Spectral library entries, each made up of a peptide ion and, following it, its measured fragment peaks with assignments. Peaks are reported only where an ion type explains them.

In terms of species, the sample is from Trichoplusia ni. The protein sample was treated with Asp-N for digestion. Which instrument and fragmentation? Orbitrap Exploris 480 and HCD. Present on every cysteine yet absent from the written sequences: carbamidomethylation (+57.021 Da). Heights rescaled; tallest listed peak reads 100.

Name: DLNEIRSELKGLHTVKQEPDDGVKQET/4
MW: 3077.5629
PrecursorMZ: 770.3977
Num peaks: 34
201.123 77 a2
213.088 29 int(PD)
229.119 20 b2
231.098 51 y2-18
258.109 33 int(QE)
359.157 18 y3-18
472.204 22 b4
494.733 41 y9^2
505.263 21 y4
654.702 39 b17^3
697.714 50 b18^3
736.875 26 y13^2
741.381 34 b6
753.409 33 b13^2
765.897 35 prec-18^4
766.147 29 prec-17^4
766.397 63 prec-17^4 13C
766.649 49 prec-17^4 13C2
768.407 29 b20^3
776.383 20 y7
803.935 22 b14^2
806.749 20 b21^3
853.461 33 b15^2
858.786 18 b23^3
859.114 49 b23^3 13C
944.158 17 b25^3
957.469 30 b8
972.541 16 b17-18^2
973.042 25 b17-17^2
988.455 74 y9
1046.059 61 b18^2
1046.563 100 b18^2 13C
1070.557 34 b9
1198.634 18 b10
Assignment confidence: 99%

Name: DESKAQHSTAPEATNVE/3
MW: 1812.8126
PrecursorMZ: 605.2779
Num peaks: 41
130.050 32 y1-18
141.102 9 int(AP-28)
148.061 90 y1
169.098 17 int(AP)
186.124 24 int(NV-28)
198.087 9 int(TN-18)
199.108 10 int(PE-28)
214.119 16 int(NV)
216.098 15 int(TN)
216.135 10 int(SK)
217.082 27 a2
227.102 58 int(PE)
245.077 19 b2
247.129 47 y2
270.145 18 int(TAP)
287.135 9 int(ATN)
298.140 64 int(APE)
332.110 11 b3
399.188 21 int(TAPE)
483.717 9 b9-18^2
513.231 33 b5-18
519.233 29 b10-18^2
528.242 49 b10^2
576.768 20 b11^2
632.282 13 b12-18^2
641.290 100 b12^2
667.801 10 b13-18^2
676.809 56 b13^2
718.327 59 b14-18^2
727.334 32 b14^2
768.361 10 a7
775.350 21 b15-18^2
784.354 21 b15^2
796.359 19 b7
966.435 10 b9-18
984.446 15 b9
1027.489 14 a10
1037.472 28 b10-18
1055.477 100 b10
1281.572 13 b12
1352.606 9 b13
Assignment confidence: 99%

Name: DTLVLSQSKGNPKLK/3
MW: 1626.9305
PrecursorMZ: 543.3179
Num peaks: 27
129.103 76 y1-18
130.087 6 y1-17
147.113 14 y1
185.165 41 int(LV-28)
189.087 58 a2
199.072 24 b2-18
201.124 10 int(LS)
213.160 32 int(LV)
216.098 15 int(SQ)
217.082 44 b2
226.156 19 int(PK)
260.197 23 y2
312.156 56 b3-18
330.167 24 b3
485.345 10 y4
491.790 10 y9-17^2
500.305 6 y9^2
591.355 15 y11-18^2
591.849 7 y11-17^2
600.360 100 y11^2
649.895 75 y12^2
656.412 25 y6
706.438 50 y13^2
784.503 12 y7
871.536 27 y8
981.591 7 y9-18
1086.627 21 y10
Assignment confidence: 99%

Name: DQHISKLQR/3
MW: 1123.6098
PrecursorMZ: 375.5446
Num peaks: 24
175.119 48 y1
201.125 7 int(IS)
208.635 11 y3^2
216.135 7 int(SK)
223.156 47 int(HI-28)
227.066 13 b2-17
251.151 17 int(HI)
264.169 8 y4-17^2
272.683 10 y4^2
286.153 11 y2-17
294.517 24 y7^3
303.178 69 y2
316.199 36 y5^2
363.142 8 b3-18
364.126 10 b3-17
372.740 28 y6^2
381.152 30 b3
416.262 81 y3
441.270 47 y7^2
466.244 10 int(QHIS)
544.358 22 y4
581.271 8 b5
631.390 100 y5
744.475 21 y6
Assignment confidence: 99%

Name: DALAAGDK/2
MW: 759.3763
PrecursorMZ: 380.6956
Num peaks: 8
129.103 31 y1-18
159.077 100 a2
187.072 38 b2
262.141 21 y2
319.163 38 y3
390.198 76 y4
461.236 78 y5
574.320 53 y6
Assignment confidence: 99%